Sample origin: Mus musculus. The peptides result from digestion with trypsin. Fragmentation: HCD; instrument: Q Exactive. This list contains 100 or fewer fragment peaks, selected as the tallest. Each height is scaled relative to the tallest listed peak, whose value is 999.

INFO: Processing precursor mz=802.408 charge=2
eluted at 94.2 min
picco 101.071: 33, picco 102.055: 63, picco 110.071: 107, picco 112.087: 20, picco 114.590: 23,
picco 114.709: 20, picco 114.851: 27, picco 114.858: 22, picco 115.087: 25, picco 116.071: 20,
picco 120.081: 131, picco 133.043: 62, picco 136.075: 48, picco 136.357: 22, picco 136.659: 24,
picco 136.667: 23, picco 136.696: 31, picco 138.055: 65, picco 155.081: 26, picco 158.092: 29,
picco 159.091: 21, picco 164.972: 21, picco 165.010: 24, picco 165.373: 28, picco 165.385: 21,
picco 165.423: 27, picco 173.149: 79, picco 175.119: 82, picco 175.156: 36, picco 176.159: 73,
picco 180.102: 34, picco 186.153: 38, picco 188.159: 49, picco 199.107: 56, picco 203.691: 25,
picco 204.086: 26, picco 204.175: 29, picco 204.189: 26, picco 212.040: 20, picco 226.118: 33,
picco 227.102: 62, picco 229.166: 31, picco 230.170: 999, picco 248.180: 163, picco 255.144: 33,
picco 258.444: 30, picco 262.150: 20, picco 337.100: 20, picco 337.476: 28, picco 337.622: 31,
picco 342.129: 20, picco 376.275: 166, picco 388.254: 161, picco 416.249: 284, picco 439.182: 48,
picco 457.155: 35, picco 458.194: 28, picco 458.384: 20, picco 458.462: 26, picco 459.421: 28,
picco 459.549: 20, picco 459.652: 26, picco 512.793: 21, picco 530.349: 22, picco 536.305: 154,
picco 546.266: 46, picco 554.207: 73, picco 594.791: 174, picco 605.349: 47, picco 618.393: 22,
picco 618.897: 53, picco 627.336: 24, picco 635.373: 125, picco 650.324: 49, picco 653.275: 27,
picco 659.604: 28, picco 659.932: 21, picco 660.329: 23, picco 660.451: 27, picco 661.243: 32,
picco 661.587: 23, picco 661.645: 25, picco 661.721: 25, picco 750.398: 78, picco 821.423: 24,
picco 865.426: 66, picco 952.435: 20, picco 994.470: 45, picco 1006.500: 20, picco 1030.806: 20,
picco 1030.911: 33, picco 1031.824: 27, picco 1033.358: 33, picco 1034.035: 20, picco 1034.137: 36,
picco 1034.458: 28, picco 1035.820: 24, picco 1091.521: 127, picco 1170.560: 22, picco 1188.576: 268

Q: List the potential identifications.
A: {"(+229.16)-WPPEDDVC(+57.02)K(+229.16)": "90%"}

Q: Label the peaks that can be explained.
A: 102.055 = imm. E; 133.043 = imm. C(cam); 159.091 = imm. W; 230.170 = intact tag; 342.129 = int(PED); 376.275 = y1; 388.254 = a1; 416.249 = b1; 439.182 = int(PPED); 457.155 = int(PEDD); 536.305 = y2; 546.266 = y7++; 554.207 = int(PPEDD); 594.791 = y8++; 635.373 = y3; 653.275 = int(PPEDDV); 750.398 = y4; 865.426 = y5; 994.470 = y6; 1091.521 = y7; 1170.560 = y8-H2O; 1188.576 = y8

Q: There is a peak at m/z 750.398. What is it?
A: At m/z 750.398 the ion is y4, which denotes the last 4 residues (DVCK), charge 1+.

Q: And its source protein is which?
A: LIM domain and actin-binding protein 1 (Lima1, Q9ERG0), residues 554 to 562.

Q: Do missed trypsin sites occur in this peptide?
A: There are none.

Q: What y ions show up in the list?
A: y1, y2, y3, y4, y5, y6, y7 and y8.